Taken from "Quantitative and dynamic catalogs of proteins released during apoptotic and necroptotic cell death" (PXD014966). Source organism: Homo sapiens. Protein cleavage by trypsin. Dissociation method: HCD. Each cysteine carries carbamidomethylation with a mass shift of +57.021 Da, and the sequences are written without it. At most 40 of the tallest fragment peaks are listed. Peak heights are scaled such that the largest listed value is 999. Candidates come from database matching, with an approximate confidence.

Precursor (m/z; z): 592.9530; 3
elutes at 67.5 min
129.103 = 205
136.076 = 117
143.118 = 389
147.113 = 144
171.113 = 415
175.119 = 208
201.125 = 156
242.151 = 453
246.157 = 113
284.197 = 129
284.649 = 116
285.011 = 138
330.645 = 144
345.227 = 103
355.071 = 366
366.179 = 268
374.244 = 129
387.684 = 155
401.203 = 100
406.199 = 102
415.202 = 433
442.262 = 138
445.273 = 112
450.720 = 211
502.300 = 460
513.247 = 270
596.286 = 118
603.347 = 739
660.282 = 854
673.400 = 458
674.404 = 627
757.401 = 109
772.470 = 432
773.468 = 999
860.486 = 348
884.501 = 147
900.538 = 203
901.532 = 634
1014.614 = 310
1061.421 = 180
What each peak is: 660.282 -> b5 | 603.347 -> y6 | 502.300 -> y5 | 860.486 -> y9 | 513.247 -> b4 | 366.179 -> b3 | 129.103 -> y1-H2O | 1061.421 -> b9 | 201.125 -> a2 | 147.113 -> y1 | 330.645 -> b5^2 | 374.244 -> y3 | 596.286 -> b5-CH4SO
Matches: {"DIHFM[+15.9949]PCSGLTGANLK": 0.65, "DIHFM[+15.9949]PCSGLTGANIK": 0.30}
Mass alone cannot separate the I and L versions.
Neutral mass: 1775.837 Da